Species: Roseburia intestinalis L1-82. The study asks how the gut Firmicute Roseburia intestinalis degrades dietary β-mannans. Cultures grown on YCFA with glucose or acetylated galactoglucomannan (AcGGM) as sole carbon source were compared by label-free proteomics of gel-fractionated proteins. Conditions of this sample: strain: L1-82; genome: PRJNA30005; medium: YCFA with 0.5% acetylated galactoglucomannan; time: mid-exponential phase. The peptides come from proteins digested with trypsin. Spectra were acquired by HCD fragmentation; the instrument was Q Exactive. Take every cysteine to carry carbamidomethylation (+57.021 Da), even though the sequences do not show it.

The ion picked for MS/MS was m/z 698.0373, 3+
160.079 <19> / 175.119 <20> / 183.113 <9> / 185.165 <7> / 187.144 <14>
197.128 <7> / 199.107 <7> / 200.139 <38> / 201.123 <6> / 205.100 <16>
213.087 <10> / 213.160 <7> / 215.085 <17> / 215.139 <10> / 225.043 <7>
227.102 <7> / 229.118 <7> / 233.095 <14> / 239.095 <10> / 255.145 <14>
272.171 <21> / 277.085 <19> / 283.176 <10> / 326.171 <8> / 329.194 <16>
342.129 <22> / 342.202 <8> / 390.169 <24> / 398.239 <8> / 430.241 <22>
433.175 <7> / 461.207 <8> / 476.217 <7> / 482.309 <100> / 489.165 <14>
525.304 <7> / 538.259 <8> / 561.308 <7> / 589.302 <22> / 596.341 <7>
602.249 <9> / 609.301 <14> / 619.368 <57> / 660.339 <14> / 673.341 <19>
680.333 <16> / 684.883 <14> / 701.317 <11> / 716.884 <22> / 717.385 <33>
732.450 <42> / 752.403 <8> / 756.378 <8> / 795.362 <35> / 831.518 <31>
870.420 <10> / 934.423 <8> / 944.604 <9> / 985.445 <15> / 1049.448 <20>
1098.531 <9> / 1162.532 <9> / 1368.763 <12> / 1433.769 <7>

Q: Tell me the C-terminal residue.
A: R (arginine).

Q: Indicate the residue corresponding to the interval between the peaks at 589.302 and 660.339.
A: Gap: 71.037 | Match: alanine (A) | Residue mass: 71.037

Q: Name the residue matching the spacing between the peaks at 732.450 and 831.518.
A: Peak-to-peak difference 99.068; matches valine (V), residue mass 99.068.

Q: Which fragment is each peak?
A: 175.119 -> y1+, 272.171 -> y2+, 482.309 -> y4+, 619.368 -> y5+, 732.450 -> y6+, 831.518 -> y7+, 944.604 -> y8+, 716.884 -> y12++, 752.403 -> y13++, 200.139 -> b2+, 476.217 -> b4+, 589.302 -> b5+, 660.339 -> b6+, 255.145 -> y2-NH3+, 1368.763 -> y12-CH4SO+, 684.883 -> y12-CH4SO++, 183.113 -> b2-NH3+, 283.176 -> b3-CH4SO+, 525.304 -> b5-CH4SO+, 596.341 -> b6-CH4SO+, 561.308 -> a5+, 185.165 -> internal-IV-CO, 199.107 -> internal-PE-CO, 213.160 -> internal-IV, 227.102 -> internal-PE, 277.085 -> internal-M[Oxidation]E, 342.129 -> internal-PED, 390.169 -> internal-M[Oxidation]EL, 461.207 -> internal-M[Oxidation]ELA, 489.165 -> internal-PEDM[Oxidation], 602.249 -> internal-PEDM[Oxidation]I, 701.317 -> internal-PEDM[Oxidation]IV, 717.385 -> y12++ iso1

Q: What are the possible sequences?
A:
1. AKM[Oxidation]ELAPEDM[Oxidation]IVLHPLPR [99%]

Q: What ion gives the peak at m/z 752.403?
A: Peak m/z 752.403 -> y13++: the last 13 residues (APEDMIVLHPLPR), charge 2+.

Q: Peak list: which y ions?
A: y1, y2, y4, y5, y6, y7, y8, y12 and y13.

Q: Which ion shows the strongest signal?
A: The ion at m/z 482.309 is y4+, corresponding to the last 4 residues (PLPR), charge 1+.